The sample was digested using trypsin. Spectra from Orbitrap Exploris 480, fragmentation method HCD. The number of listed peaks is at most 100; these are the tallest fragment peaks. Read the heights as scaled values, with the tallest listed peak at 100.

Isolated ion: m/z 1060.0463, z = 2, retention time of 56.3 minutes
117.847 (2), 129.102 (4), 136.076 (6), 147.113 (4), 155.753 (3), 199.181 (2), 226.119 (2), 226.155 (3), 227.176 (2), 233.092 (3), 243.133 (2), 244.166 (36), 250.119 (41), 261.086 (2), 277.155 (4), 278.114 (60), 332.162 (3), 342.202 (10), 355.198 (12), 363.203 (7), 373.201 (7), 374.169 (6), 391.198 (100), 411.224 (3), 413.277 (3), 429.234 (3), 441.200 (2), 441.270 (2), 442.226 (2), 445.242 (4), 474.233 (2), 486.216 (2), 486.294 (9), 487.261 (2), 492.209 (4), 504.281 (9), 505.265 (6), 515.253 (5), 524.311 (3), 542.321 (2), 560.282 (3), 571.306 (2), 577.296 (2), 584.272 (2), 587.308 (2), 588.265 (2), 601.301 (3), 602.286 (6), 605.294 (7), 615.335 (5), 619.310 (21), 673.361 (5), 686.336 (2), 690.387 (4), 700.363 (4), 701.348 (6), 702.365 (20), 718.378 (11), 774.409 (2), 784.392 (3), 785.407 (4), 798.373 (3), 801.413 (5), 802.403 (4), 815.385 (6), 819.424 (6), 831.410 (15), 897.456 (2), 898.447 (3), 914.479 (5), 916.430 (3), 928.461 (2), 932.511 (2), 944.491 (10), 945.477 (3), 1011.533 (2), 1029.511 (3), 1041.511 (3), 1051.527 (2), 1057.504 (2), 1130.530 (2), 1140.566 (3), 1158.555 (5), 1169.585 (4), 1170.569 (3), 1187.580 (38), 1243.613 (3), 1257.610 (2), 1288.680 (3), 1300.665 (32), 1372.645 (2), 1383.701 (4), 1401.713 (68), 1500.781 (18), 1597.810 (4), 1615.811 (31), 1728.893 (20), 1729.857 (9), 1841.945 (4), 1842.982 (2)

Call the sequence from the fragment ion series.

Precursor neutral mass is 2118.078 Da (m/z 1060.0463, charge state 2+).

y ladder, starting at 19.018 for water plus a proton, read from the C-terminus:
y1 147.113: +128.095 = K
y2 244.166: +97.053 = P
y4 486.294: +242.128 = a mass that would fit E + L/I, or K + N
y5 615.335: +129.041 = E
y6 702.365: +87.030 = S
y7 831.410: +129.045 = E
y8 944.491: +113.081 = L/I
y10 1187.580: +243.089 = a mass that would fit D + Q, or E + N, or G + W
y11 1300.665: +113.085 = L/I
y12 1401.713: +101.048 = T
y13 1500.781: +99.068 = V
y14 1615.811: +115.030 = D
y15 1728.893: +113.082 = L/I
Gap between the last y ion and the whole peptide (MH+): 390.19 = a stretch of undetermined residues

Reading from the N-terminal end, the b series starts at a proton (1.007):
b2 278.114: +277.107 = a mass that would fit N + Y
b3 391.198: +113.084 = L/I
b4 504.281: +113.083 = L/I
b5 619.310: +115.029 = D
b6 718.378: +99.068 = V
b7 819.424: +101.046 = T
b8 932.511: +113.087 = L/I
b(n) 1288.680: +356.169 = a stretch of undetermined residues

From these steps alone: (277.107 Da)LLDVTL(243.089 Da)LESE(242.128 Da)PK. Mass does not tell L from I, so L stands for either.

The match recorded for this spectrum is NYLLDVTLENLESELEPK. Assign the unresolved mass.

277.107: NY, 277.106 by calculation
243.089: EN, 243.086 by calculation
242.128: LE, 242.127 by calculation
Its calculated mass is 2118.073 Da, and the precursor gives 2118.078.

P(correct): 0.99
Peaks accounted for: 147.113 = y1, 244.166 = y2, 486.294 = y4, 615.335 = y5, 702.365 = y6, 831.410 = y7, 944.491 = y8, 1187.580 = y10, 1300.665 = y11, 1401.713 = y12, 1500.781 = y13, 1615.811 = y14, 1728.893 = y15, 278.114 = b2, 391.198 = b3, 504.281 = b4, 619.310 = b5, 718.378 = b6, 819.424 = b7, 932.511 = b8, 1288.680 = b11, 129.102 = y1-18, 226.155 = y2-18, 355.198 = y3-18, 1041.511 = y9-17, 1383.701 = y12-18, 1597.810 = y14-18, 261.086 = b2-17, 374.169 = b3-17, 601.301 = b5-18, 602.286 = b5-17, 700.363 = b6-18, 801.413 = b7-18, 802.403 = b7-17, 1729.857 = b15-17, 250.119 = a2, 363.203 = a3, 690.387 = a6, 1051.527 = parent-17^2, 199.181 = int. LL-28, 227.176 = int. LL, 243.133 = int. LE, 277.155 = int. YL, 342.202 = int. LLD, 429.234 = int. LDVT, 441.270 = int. LLDV, 486.216 = int. ENLE, 505.265 = int. YLLD, 136.076 = imm(Y)